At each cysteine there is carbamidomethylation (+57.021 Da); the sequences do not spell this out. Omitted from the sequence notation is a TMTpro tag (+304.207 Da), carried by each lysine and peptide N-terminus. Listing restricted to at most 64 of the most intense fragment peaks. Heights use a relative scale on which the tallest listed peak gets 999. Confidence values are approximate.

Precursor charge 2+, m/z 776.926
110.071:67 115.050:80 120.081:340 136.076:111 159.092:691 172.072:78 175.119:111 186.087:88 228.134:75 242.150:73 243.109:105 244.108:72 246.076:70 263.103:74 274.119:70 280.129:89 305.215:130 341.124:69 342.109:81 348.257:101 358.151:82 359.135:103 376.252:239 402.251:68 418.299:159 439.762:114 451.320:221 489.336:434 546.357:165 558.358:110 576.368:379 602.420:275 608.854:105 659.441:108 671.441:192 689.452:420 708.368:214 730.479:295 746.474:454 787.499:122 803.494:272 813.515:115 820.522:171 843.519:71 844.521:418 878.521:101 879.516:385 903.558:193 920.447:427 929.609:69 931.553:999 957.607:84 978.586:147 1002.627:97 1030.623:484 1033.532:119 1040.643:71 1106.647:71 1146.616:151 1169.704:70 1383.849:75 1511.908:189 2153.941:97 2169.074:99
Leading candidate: ALSLGGQVWGNF
Reliability: 0.99
Alternatives: none
Formula: C66[13C]7H110N16[15N]2O19 | Bond coverage: 9 of 11 | Protein's organism: Rattus norvegicus | Order taken from the database: W9-G10, N11-F12
Annotation:
110.071 67 unassigned
115.050 80 int. GG
120.081 340 immonium F
136.076 111 unassigned
159.092 691 immonium W
172.072 78 int. GN
175.119 111 unassigned
186.087 88 int. GQ
228.134 75 int. QV
242.150 73 unassigned
243.109 105 int. GGQ
244.108 72 int. WG
246.076 70 unassigned
263.103 74 y2-NH3
274.119 70 unassigned
280.129 89 y2
305.215 130 cleaved tag
341.124 69 unassigned
342.109 81 unassigned
348.257 101 a1
358.151 82 int. WGN
359.135 103 unassigned
376.252 239 b1
402.251 68 unassigned
418.299 159 unassigned
439.762 114 unassigned
451.320 221 unassigned
489.336 434 b2
546.357 165 unassigned
558.358 110 b3-H2O
576.368 379 b3
602.420 275 unassigned
608.854 105 unassigned
659.441 108 unassigned
671.441 192 b4-H2O
689.452 420 b4
708.368 214 unassigned
730.479 295 unassigned
746.474 454 b5
787.499 122 unassigned
803.494 272 b6
813.515 115 unassigned
820.522 171 unassigned
843.519 71 unassigned
844.521 418 unassigned
878.521 101 unassigned
879.516 385 unassigned
903.558 193 a7
920.447 427 unassigned
929.609 69 unassigned
931.553 999 b7
957.607 84 unassigned
978.586 147 unassigned
1002.627 97 a8
1030.623 484 b8
1033.532 119 unassigned
1040.643 71 unassigned
1106.647 71 unassigned
1146.616 151 unassigned
1169.704 70 unassigned
1383.849 75 unassigned
1511.908 189 unassigned
2153.941 97 unassigned
2169.074 99 unassigned

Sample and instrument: Derived from Rattus norvegicus. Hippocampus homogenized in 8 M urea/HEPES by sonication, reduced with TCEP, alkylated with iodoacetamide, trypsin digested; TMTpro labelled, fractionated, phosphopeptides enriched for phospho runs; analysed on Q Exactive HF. The sample: material: hippocampus; time: aged (70 weeks old at start); tmt mix: ethanol gavage and water gavage rats; fraction: 15. The protease used was trypsin. Data were collected on Q Exactive HF.